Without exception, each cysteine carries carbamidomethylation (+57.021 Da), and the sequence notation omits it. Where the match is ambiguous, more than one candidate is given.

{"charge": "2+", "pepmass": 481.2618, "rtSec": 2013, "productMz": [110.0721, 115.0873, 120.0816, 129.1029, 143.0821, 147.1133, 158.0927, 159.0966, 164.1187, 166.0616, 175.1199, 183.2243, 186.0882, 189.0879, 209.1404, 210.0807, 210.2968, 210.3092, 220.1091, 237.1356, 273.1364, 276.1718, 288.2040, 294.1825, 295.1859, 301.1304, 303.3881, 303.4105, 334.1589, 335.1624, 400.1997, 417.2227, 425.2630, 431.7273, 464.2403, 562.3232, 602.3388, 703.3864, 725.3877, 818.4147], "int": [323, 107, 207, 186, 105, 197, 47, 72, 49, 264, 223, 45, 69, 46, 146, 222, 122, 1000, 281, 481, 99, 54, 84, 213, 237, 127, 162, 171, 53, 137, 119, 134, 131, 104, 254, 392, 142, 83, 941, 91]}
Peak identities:
  175.1199 y1
  288.2040 y2
  425.2630 y3
  562.3232 y4
  725.3877 y5
  431.7273 y6^2
  237.1356 b2
  400.1997 b3
  158.0927 y1-NH3
  209.1404 a2
  110.0721 immonium H
Putative peptide: VHYHHIR
Probability correct: 99%
Modifications: none | Formula: C44H64N16O9 | Theoretical neutral mass: 960.5042 Da | Precursor mass error: +5.0 ppm | Backbone bonds with an ion: 6 of 6 | Measured neutral mass: 960.509 Da | Residues the ladder does not order: none

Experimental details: The analysed material came from Drosophila melanogaster. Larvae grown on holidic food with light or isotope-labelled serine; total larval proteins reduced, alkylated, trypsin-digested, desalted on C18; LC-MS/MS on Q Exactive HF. The proteins were cleaved with trypsin. Fragmentation was carried out by HCD.